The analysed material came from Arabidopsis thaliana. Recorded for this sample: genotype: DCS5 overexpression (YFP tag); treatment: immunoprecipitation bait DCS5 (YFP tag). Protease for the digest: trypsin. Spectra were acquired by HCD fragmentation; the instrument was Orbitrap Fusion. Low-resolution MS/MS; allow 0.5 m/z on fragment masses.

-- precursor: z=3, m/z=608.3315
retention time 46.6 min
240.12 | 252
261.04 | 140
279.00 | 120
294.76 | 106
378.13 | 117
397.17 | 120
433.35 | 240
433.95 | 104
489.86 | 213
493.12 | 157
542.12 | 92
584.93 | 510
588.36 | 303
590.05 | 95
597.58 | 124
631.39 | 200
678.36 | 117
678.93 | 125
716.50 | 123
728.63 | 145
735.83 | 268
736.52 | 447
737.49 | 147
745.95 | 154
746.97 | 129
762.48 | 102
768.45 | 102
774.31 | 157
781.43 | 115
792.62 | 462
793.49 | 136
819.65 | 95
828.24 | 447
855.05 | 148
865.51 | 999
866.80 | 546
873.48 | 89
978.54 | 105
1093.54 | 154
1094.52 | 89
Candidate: APALDYVDIPHSQIRK - high
Mods: none
Chemical formula: C82H131N23O24
Calculated monoisotopic mass: 1821.9737 Da
Matched intensity: 50%
Measured neutral mass: 1821.973 Da
Order not shown by the fragments: Y6-V7, H11-K16
Peak assignments: b3 = 240.12 | y7^2 = 433.35 | y8^2 = 489.86 | y15^3 = 584.93 | y5 or b6 = 631.39 | y11^2 = 678.36 | y12^2 = 735.83 | y6 = 768.45 | y13^2 = 792.62 | y14^2 = 828.24 | y7 = 865.51 | y8 = 978.54 | y9 = 1093.54 | y9 13C = 1094.52